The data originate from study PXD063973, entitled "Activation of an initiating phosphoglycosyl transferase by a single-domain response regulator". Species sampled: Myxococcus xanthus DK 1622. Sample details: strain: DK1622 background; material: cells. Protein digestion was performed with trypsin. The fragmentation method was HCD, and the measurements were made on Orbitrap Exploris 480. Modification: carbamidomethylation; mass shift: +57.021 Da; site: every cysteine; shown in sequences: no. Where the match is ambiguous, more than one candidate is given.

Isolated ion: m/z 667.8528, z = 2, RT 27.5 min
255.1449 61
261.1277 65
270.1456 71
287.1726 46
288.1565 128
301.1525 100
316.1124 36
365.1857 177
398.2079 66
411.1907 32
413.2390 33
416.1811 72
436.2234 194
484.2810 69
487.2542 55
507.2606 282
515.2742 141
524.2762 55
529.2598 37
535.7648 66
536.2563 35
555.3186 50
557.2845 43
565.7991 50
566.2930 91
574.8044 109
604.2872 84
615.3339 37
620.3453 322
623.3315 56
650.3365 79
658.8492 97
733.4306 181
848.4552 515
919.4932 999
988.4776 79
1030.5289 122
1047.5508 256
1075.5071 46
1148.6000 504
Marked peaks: y3 +MSK at 365.1857; y4 +A at 436.2234; y5 +A at 507.2606; y6 +L at 620.3453; y7 +I at 733.4306; y8 +D at 848.4552; y9 +A at 919.4932; y10 +Q at 1047.5508; y10^2 at 524.2762; y11 +T at 1148.6000; y11^2 at 574.8044; b3 +SVT at 288.1565; b5 +QA at 487.2542; y10-NH3 at 1030.5289; y10-H2O^2 at 515.2742; y11-H2O^2 at 565.7991; y11-NH3^2 at 566.2930; y12-H2O^2 at 615.3339; b3-H2O at 270.1456; b4-H2O at 398.2079; prec-H2O^2 at 658.8492; internal-TQA at 301.1525; internal-ADIL at 413.2390; internal-TQAD at 416.1811
Potential peptides:
1. SVTQADILAAMSK - 0.99
PTMs: none
Formula: C56H99N15O20S
Precursor error: -0.1 ppm
Protein: Iron-sulfur cluster carrier protein (MXAN_3803, Q1D5T8)
Position in protein: 2-14
Protein's organism: Myxococcus xanthus
Neutral mass: 1333.691 Da
Order not shown by the fragments: S1-V2, M11-K13